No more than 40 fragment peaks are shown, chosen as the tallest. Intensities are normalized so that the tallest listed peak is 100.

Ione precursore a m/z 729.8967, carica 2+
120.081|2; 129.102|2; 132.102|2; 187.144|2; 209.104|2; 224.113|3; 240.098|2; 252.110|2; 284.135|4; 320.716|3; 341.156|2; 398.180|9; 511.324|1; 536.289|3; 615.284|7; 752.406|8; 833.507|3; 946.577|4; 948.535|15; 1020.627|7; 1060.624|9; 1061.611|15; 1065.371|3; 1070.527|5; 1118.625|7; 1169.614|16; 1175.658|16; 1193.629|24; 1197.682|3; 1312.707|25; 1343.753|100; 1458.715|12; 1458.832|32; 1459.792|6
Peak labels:
mz,ion
1343.75,y14
1312.71,b13
1175.66,b12
1061.61,b10
948.54,b9
398.18,y5
752.41,b7
1118.63,b11
284.14,y3
209.10,internal HA
341.16,y4
252.11,internal GGH
Call: DPARVNVPVIGGHAG (0.99)
Monoisotopic mass: 1457.7739 Da; Error: +3.4 ppm; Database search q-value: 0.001; Protein match: Malate dehydrogenase, mitochondrial (MDH2, P40926); Measured neutral mass: 1457.779 Da

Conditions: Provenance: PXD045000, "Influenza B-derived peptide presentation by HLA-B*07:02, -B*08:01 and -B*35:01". The sample analysed here came from Homo sapiens. Conditions of this sample: strain: C1R.B*07:02; material: B-lymphoblastoid cells; genotype: transfected with HLA-B*07:02; treatment: uninfected; extract: HLA class I peptides immunopurified with W6/32 antibody; fraction: pool 5. Measurement was carried out with no protease digestion. What were the spectra measured on? Q Exactive.